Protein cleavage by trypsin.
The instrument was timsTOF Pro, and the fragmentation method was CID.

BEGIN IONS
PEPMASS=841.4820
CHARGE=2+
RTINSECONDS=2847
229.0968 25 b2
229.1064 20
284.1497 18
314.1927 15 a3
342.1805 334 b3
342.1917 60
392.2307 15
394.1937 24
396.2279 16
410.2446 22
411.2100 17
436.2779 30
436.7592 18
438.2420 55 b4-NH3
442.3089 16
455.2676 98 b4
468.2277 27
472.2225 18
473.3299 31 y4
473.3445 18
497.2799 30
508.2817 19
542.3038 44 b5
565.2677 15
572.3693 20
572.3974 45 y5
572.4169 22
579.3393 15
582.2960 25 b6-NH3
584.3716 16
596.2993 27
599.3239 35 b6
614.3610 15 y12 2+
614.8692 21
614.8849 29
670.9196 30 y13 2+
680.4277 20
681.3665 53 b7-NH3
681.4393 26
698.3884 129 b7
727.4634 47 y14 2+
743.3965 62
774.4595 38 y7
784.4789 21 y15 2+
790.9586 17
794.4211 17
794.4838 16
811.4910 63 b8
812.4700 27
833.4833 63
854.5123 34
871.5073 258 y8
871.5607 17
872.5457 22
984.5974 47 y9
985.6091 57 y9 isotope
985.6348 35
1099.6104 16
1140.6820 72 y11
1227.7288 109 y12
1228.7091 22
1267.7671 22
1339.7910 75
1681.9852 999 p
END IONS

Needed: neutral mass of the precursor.
From (m/z − 1.00728) × 2 we get 1680.949 Da.

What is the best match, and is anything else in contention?
NNLISGVIPSDVGRLK (confident)

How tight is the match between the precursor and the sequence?
Taking 841.4834 as the calculated m/z, the error equals -1.7 ppm.